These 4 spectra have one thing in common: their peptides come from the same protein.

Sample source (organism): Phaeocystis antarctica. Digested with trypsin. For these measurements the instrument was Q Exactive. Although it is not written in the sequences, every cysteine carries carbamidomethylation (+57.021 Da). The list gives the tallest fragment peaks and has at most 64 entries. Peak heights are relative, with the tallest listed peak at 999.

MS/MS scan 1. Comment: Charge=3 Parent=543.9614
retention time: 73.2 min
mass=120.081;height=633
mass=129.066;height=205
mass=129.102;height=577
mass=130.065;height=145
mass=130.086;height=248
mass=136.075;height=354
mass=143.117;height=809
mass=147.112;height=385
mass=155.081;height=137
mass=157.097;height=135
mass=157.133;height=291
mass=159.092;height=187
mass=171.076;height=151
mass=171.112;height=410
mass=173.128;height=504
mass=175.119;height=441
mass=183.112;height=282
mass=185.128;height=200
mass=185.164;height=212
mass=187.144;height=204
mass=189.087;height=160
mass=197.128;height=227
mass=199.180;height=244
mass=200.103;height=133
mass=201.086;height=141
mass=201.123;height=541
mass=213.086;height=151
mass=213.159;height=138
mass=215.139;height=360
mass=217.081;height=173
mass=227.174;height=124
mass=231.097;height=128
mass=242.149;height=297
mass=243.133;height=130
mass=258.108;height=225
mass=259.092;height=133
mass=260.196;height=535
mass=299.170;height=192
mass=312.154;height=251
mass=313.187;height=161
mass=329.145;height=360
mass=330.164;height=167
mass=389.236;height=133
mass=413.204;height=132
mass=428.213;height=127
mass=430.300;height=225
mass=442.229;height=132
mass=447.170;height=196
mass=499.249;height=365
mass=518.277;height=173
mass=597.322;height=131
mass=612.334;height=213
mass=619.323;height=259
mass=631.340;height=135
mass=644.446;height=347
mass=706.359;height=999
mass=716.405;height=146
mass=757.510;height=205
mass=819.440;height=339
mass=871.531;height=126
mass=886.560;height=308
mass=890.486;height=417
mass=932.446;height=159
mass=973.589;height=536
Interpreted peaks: y1 +K (147.112), y2 +L (260.196), y3 +E (389.236), y4 +E (518.277), y5 +T (619.323), y6 +S (706.359), y7 +L (819.440), y8 +A (890.486), b2 +AV (171.112), b3 +Q (299.170), b4 +E (428.213), b5 +A (499.249), b6 +L (612.334), y1-H2O (129.102), y1-NH3 (130.086), a2 (143.117), internal ALQ (313.187), internal QEA (329.145), internal QEAL (442.229), internal STEE (447.170)
Candidates:
#1 AVQEALQALSTEELK (99%)

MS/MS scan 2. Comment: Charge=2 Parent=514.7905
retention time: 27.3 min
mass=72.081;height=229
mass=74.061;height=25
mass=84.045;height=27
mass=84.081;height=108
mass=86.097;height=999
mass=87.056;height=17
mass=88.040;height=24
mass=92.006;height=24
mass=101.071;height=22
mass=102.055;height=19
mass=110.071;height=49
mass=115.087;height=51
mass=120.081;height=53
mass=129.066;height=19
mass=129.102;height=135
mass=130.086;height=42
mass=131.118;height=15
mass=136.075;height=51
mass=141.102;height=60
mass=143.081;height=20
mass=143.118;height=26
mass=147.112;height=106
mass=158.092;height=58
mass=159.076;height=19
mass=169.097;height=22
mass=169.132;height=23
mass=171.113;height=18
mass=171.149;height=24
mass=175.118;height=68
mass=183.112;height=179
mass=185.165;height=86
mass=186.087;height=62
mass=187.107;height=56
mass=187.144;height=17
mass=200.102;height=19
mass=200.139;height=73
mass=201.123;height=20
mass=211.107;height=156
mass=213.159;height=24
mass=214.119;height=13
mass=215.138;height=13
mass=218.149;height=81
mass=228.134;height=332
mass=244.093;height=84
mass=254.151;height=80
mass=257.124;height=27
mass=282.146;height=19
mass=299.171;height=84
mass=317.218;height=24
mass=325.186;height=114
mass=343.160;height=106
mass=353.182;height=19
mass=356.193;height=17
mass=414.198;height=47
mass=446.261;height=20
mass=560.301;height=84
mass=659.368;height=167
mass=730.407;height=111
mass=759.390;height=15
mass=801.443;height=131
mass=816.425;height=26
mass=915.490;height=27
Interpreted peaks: y1 +K (147.112), y2 +A (218.149), y3 +V (317.218), y4 +E (446.261), y5 +N (560.301), y6 +V (659.368), y7 +A (730.407), y8 +A (801.443), y9 +N (915.490), b2 +LN (228.134), b3 +A (299.171), y1-H2O (129.102), y1-NH3 (130.086), y2-NH3 (201.123), b2-NH3 (211.107), b3-NH3 (282.146), b4-NH3 (353.182), a2 (200.139), internal AA-CO (115.087), internal AA (143.081), internal AV-CO (143.118), internal NA-CO (158.092), internal AV (171.113), internal NA (186.087), internal VN (214.119), internal NE (244.093), internal NAA (257.124), internal VNE (343.160), internal NAAV (356.193), internal AVNE (414.198), imm. V (72.081), imm. E-H2O (84.045), imm. K-NH3 (84.081), imm. L/I (86.097), imm. N (87.056), imm. E (102.055)
Candidates:
#1 LNAAVNEVAK (99%)

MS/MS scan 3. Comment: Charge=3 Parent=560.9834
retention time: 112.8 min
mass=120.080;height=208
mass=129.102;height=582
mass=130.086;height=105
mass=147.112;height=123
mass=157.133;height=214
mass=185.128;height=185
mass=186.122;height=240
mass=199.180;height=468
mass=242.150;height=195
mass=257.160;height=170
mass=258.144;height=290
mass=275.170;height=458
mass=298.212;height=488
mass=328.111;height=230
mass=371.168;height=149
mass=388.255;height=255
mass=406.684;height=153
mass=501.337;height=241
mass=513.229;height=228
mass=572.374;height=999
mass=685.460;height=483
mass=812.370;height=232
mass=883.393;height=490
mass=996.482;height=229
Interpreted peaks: y1 +K (147.112), y2 +Q (275.170), y3 +L (388.255), y4 +L (501.337), y5 +A (572.374), y6 +I (685.460), b2 +GK (186.122), b5 +PDD (513.229), b7 2+ +PM (371.168), b8 +A (812.370), b8 2+ (406.684), b9 +A (883.393), b10 +L (996.482), y1-H2O (129.102), y1-NH3 (130.086), y2-H2O (257.160), y2-NH3 (258.144), internal AL-CO (157.133), internal AL (185.128), internal LQ (242.150), internal ALI (298.212), internal PDD (328.111)
Candidates:
#1 GKPDDPMAALIALLQK (99%)

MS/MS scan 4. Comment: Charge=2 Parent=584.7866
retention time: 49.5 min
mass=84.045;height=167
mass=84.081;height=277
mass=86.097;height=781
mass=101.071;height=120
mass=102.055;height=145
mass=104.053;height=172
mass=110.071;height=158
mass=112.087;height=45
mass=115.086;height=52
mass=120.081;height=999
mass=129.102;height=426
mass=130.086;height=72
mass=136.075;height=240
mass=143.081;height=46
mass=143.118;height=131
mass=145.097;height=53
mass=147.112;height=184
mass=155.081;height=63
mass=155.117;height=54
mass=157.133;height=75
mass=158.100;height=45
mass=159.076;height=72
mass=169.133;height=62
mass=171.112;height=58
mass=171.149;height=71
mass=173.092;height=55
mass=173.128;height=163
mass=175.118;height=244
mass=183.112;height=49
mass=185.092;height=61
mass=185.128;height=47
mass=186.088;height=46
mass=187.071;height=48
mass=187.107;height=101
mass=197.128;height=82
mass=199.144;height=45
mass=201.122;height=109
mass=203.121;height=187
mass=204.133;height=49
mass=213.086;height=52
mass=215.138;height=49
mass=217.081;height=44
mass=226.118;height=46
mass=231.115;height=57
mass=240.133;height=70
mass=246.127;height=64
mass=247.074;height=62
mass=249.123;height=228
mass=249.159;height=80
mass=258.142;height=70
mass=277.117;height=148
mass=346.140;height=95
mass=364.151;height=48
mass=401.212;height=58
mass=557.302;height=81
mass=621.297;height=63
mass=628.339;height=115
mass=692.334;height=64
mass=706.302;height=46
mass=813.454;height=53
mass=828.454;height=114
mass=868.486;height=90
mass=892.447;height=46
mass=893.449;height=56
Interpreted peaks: y1 +R (175.118), y5 (621.297), y6 +A (692.334), y8 +SI (892.447), b2 +FE (277.117), b3 +S (364.151), y5-CH4SO (557.302), y6-CH4SO (628.339), y8-CH4SO (828.454), b3-H2O (346.140), a2 (249.123), imm. E-H2O (84.045), imm. L/I (86.097), imm. E (102.055), imm. M (104.053), imm. R-NH3 (112.087), imm. F (120.081)
Candidates:
#1 FESIAGLEM[+15.9949]R (99%)

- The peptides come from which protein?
  glycine--tRNA ligase (PANT1444_LOCUS16944, A0A7S0HU55).

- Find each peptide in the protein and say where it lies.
  FESIAGLEMR (273-282), AVQEALQALSTEELK (423-437), LNAAVNEVAK (686-695), GKPDDPMAALIALLQK (696-711).

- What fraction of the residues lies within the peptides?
  51 of 712 residues, which is 7%.